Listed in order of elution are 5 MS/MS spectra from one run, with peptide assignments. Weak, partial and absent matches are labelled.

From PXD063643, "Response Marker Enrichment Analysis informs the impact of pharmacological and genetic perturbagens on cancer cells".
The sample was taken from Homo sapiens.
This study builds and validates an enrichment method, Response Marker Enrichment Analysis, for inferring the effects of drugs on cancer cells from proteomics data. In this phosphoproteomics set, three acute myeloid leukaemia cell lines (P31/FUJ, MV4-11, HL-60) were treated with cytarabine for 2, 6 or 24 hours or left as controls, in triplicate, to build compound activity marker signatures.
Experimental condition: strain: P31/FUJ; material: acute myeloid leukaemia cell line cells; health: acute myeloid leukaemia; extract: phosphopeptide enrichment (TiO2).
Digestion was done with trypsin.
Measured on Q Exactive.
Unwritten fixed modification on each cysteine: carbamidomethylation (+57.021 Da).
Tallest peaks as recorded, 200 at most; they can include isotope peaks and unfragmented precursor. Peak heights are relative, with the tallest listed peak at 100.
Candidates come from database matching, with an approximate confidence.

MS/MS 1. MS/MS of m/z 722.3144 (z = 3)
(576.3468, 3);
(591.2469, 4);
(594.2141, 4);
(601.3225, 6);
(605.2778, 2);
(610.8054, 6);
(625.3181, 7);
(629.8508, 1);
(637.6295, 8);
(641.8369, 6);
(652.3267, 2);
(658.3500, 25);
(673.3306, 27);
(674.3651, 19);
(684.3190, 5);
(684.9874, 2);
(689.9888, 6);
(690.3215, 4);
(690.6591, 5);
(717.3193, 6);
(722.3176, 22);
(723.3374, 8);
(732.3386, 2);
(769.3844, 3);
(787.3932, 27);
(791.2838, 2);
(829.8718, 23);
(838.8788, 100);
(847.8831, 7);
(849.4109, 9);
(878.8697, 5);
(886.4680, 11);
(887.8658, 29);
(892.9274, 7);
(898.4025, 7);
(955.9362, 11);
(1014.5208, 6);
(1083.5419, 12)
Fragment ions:
ion	m/z
y15-H3PO4++	838.8788
y15++	887.8658
y7	787.3932
y6	658.3500
precursor+++	722.3176
y10-H3PO4	1083.5419
y8	886.4680
y17-H3PO4++	955.9362
y9	1014.5208
y11-H3PO4++	610.8054
y5	601.3225
y12++	717.3193
y15-H2O++	878.8697
b11-H3PO4++	591.2469
internal-PEDDH	594.2141
y7-H2O	769.3844
b7	732.3386
Best candidate: GVPHPEDDHS[Phospho]QVEGPESLR
Certainty: secure, 99%
Runners-up: none

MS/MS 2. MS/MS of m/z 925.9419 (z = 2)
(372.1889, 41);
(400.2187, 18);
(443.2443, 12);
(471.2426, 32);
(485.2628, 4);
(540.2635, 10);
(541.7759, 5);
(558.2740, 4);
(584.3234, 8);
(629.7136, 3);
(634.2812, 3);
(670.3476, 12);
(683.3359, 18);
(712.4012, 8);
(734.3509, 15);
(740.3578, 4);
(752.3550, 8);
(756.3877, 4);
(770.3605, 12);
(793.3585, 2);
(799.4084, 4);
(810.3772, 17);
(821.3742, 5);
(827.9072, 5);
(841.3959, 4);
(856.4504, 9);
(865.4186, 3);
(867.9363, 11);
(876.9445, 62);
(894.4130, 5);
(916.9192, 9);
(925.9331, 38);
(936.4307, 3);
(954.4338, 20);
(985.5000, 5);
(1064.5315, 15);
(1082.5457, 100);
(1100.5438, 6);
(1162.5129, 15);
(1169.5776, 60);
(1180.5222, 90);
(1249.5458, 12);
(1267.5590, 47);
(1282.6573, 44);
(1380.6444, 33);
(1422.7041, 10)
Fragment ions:
ion	m/z
y11-H3PO4	1082.5457
y11	1180.5222
precursor-H3PO4++	876.9445
y12-H3PO4	1169.5776
y12	1267.5590
y13-H3PO4	1282.6573
y13	1380.6444
b4	471.2426
y9	954.4338
y4-H3PO4	400.2187
y7	810.3772
y11-H2O	1162.5129
y12-H2O	1249.5458
b14-H3PO4	1422.7041
y9-H3PO4	856.4504
y7-H3PO4	712.4012
b5	584.3234
y11-H3PO4++	541.7759
y10-H3PO4	985.5000
y14++	740.3578
y9-H2O	936.4307
y12++	634.2812
y7-NH3	793.3585
Best candidate: IEEVLSPEGSPSKS[Phospho]PSK
Certainty: favoured, 80%
Runners-up: IEEVLSPEGSPSKSPS[Phospho]K (outside chance, 15%)
Same sequence; the site is what is uncertain.

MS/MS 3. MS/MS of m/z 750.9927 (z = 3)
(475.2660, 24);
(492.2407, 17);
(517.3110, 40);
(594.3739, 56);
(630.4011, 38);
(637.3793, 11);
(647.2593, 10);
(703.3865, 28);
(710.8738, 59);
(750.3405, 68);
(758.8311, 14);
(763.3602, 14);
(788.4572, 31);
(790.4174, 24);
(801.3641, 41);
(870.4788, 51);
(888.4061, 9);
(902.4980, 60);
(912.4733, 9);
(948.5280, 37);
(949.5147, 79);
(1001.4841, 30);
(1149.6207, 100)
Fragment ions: nothing assigned
Best candidate: unidentified

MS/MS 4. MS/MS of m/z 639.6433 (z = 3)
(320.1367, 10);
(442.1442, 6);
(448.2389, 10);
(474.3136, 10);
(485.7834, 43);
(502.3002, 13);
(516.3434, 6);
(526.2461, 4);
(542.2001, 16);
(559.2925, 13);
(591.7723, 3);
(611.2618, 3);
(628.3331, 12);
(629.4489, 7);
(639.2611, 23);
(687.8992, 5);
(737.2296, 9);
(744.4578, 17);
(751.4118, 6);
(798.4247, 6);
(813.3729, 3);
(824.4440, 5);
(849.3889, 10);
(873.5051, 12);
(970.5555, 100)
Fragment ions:
ion	m/z
y9	970.5555
y9++	485.7834
y7	744.4578
b5-H3PO4	542.2001
internal-PPPPI	502.3002
y8	873.5051
b8-H3PO4	849.3889
b6	737.2296
y5	516.3434
y13++	687.8992
internal-PEDIA	526.2461
Best candidate: T[Phospho]PS[Phospho]PPPPIPEDIALGKK
Certainty: probable, 90%
Runners-up: none

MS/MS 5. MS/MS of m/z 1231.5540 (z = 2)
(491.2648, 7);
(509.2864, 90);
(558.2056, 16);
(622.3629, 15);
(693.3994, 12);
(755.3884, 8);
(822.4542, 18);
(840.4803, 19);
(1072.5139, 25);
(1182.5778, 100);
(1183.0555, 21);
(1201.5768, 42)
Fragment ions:
ion	m/z
y10	1201.5768
y5	622.3629
y6	693.3994
Best candidate: LSIFDANES[Phospho]GFESYEALPQHK
Certainty: uncertain, 45%
Runners-up: LS[Phospho]IFDANESGFESYEALPQHK (outside chance, 35%); LSIFDANESGFES[Phospho]YEALPQHK (outside chance, 5%)
Same sequence; the site is what is uncertain.